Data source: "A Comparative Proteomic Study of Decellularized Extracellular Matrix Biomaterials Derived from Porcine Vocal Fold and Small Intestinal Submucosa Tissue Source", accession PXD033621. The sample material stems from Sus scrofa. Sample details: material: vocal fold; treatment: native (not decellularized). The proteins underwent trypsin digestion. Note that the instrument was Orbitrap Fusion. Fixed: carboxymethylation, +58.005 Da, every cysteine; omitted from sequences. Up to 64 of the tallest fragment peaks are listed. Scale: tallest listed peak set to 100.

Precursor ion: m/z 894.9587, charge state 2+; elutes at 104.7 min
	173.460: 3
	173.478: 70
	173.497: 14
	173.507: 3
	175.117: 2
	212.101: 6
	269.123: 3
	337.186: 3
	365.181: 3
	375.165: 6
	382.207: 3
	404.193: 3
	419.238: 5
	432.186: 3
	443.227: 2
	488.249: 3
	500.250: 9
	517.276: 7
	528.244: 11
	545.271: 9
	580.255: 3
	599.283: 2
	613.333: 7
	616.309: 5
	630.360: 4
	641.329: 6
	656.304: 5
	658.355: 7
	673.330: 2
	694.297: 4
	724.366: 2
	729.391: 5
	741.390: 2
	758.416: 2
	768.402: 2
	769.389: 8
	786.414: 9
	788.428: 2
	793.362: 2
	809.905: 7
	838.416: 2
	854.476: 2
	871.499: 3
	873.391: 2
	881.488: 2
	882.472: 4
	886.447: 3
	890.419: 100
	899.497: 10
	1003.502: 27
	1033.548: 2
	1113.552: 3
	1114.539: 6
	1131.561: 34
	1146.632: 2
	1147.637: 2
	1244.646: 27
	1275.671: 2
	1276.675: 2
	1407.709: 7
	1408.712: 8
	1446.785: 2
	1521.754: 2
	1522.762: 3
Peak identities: {"y7": 890.419, "y9": 1131.561, "y8": 1003.502, "y10": 1244.646, "b5-NH3": 528.244, "b8": 899.497, "b5": 545.271, "b7": 786.414, "y11 iso1": 1408.712, "b7-NH3": 769.389, "y13(2+)": 809.905, "y11": 1407.709, "a5": 517.276, "b6": 658.355, "PNY internal": 375.165, "y9-NH3": 1114.539, "b6-NH3": 641.329, "PN internal": 212.101, "y3": 419.238, "PNYLQI internal": 729.391, "PNYLQ internal": 616.309, "b8-NH3": 882.472, "y5": 694.297, "a6": 630.360, "GPN internal": 269.123, "precursor-NH3(2+)": 886.447, "PNYL internal": 488.249, "y4": 580.255, "b4": 382.207, "GPNY internal": 432.186, "a8": 871.499, "b4-NH3": 365.181, "y12 iso1": 1522.762, "y7-NH3": 873.391, "y12": 1521.754, "y6": 793.362, "b8-H2O": 881.488, "y14(2+)": 838.416, "b7-H2O": 768.402, "y1": 175.117, "a7": 758.416}
Potential peptides:
1. LGPNYLQIPVNCPFR 99%
PTMs: only the fixed ones
Matched intensity: 71%
Cleavages seen: 13 of 14
Measured neutral mass: 1787.903 Da
Residues whose order the peaks leave open: P13-F14